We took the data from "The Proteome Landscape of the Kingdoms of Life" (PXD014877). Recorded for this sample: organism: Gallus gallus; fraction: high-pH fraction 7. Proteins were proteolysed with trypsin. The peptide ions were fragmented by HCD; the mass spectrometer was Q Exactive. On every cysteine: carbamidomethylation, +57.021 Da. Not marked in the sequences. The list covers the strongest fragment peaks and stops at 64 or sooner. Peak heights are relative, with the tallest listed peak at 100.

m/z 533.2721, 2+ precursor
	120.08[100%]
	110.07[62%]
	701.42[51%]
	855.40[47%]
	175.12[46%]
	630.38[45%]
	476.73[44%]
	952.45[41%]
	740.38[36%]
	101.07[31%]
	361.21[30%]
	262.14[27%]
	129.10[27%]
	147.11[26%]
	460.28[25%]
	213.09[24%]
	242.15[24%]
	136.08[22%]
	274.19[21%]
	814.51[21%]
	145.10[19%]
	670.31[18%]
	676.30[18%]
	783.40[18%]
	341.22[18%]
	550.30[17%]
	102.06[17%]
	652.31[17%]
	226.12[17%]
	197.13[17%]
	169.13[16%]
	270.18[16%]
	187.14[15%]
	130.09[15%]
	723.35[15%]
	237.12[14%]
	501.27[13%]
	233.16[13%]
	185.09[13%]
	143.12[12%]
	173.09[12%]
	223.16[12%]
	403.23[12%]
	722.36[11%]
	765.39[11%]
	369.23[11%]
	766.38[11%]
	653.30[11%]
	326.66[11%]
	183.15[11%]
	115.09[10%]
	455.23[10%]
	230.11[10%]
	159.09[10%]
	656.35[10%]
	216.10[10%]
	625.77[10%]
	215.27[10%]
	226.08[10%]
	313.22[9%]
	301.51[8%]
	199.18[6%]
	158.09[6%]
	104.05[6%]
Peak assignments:
y1	175.12
y3	403.23
y4	550.30
y5	740.38
y6	855.40
y7	952.45
y7^2+	476.73
y1-NH3	158.09
y5-H2O	722.36
y5-NH3	723.35
a2	183.15
immonium F	120.08
immonium W	159.09
Best match: IPDW(+3.99)FLDR [90%]
PTMs: oxidation to kynurenine on W4
Calculated monoisotopic mass: 1064.5291 Da
Precursor mass error: +0.5 ppm
Share of listed intensity explained: 30%
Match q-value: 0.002
Protein match: Small ribosomal subunit protein uS13 (Rps18l3, A0A0G2KA79)
Taxon: Rattus norvegicus
Precursor neutral mass: 1064.530 Da
Residues whose order the peaks leave open: L6-D7